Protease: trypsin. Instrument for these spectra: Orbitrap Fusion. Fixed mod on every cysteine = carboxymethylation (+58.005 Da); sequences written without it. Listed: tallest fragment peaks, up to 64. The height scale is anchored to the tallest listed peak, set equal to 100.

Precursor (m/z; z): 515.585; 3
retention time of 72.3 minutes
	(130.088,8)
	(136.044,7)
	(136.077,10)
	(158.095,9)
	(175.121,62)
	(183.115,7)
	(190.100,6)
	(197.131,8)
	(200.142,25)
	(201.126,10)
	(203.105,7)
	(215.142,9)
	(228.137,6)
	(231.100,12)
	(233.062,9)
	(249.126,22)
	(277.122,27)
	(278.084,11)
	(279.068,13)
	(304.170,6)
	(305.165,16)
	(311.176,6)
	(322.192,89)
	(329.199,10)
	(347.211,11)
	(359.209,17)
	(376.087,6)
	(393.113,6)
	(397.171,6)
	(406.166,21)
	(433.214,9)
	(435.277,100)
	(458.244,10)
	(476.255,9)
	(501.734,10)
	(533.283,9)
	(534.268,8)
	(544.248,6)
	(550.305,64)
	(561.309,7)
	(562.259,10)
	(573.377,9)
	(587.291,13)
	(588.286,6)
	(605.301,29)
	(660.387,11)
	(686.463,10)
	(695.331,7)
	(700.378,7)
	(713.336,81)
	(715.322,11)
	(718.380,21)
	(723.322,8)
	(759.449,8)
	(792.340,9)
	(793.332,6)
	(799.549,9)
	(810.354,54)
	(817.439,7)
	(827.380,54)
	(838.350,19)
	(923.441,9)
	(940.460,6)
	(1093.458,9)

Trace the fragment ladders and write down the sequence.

The precursor at m/z 515.585, charge 3+, has a neutral mass of 1543.733 Da.

Take water plus a proton (19.018) as the start and read the y series from the C-terminus:
y1 175.121: +156.103 = R
y2 322.192: +147.071 = F
y3 435.277: +113.085 = L/I
y4 550.305: +115.028 = D
y5 713.336: +163.031 = M(+31.99)
y6 827.380: +114.044 = N
y7 940.460: +113.080 = L/I
MH+ exceeds the last y ion by 604.28, corresponding to an open gap

The b ions, taken from the N-terminus, build up from a proton (1.007):
b2 200.142: +199.135 = a gap that could be A + K
b3 347.211: +147.069 = F
b4 476.255: +129.044 = E
b5 605.301: +129.046 = E
b6 718.380: +113.079 = L/I

Reading, N- to C-terminus: <199.135>FEELNM[Dioxidation]DLFR (unresolved stretches are given as masses). L stands for leucine or isoleucine, which have the same mass.

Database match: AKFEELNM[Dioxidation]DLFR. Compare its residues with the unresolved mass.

Gap 199.135 -> AK (199.132)
Total: 1543.734 Da calculated, 1543.733 Da from the precursor.

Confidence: fairly high, 90%
Peak labels:
- 158.095: y1-NH3
- 175.121: y1
- 183.115: b2-NH3
- 200.142: b2
- 228.137: LN internal
- 249.126: FE-CO internal
- 277.122: FE internal
- 278.084: NM[Dioxidation] internal
- 279.068: M[Dioxidation]D internal
- 305.165: y2-NH3
- 322.192: y2
- 329.199: b3-H2O
- 347.211: b3
- 393.113: NM[Dioxidation]D internal
- 406.166: FEE internal
- 435.277: y3
- 458.244: b4-H2O
- 476.255: b4
- 533.283: y4-NH3
- 550.305: y4
- 587.291: b5-H2O
- 605.301: b5
- 695.331: y5-H2O
- 700.378: b6-H2O
- 713.336: y5
- 718.380: b6
- 810.354: y6-NH3
- 827.380: y6
- 923.441: y7-NH3
- 940.460: y7
- 1093.458: b9-NH3